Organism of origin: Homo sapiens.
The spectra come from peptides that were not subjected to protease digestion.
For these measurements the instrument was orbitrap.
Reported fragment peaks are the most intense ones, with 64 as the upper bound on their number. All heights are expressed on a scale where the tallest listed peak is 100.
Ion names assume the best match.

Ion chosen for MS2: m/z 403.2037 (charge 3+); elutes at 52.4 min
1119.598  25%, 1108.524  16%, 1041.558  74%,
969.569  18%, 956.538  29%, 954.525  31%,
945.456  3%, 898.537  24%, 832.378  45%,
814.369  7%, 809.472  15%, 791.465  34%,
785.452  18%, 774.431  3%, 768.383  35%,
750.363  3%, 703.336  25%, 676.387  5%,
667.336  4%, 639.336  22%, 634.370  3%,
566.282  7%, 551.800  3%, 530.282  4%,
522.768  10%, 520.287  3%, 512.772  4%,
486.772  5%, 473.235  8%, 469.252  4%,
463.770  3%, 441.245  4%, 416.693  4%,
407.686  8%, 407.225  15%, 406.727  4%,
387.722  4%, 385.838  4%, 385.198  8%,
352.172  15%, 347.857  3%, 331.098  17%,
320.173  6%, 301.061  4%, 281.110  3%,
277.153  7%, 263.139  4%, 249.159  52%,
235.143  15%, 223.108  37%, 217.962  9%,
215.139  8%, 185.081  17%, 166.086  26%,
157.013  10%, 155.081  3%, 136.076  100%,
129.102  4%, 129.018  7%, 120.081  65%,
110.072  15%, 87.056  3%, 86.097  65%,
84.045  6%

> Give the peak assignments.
[(566.282, "y4+"), (703.336, "y5+ +H"), (352.172, "y5++"), (832.378, "y6+ +E"), (416.693, "y6++"), (945.456, "y7+ +I"), (473.235, "y7++"), (1108.524, "y8+ +Y"), (263.139, "b2+ +VY"), (639.336, "y5-CH4SO+"), (320.173, "y5-CH4SO++"), (768.383, "y6-CH4SO+"), (814.369, "y6-H2O+"), (407.686, "y6-H2O++"), (235.143, "a2+"), (84.045, "Imm-E-H2O"), (86.097, "Imm-L/I"), (110.072, "Imm-H"), (136.076, "Imm-Y")]

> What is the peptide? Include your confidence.
VYIEHRLM(ox)M 90%; VYIEHRLMM(ox) 5%

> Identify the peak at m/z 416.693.
The identity of the m/z 416.693 peak is y6++: the last 6 residues (EHRLMM), charge 2+.

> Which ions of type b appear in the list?
b2.

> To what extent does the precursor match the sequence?
Compared with the calculated m/z (403.2036), the error amounts to +0.3 ppm.

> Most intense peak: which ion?
The ion Imm-Y gives the peak at m/z 136.076; it corresponds to the immonium ion of tyrosine.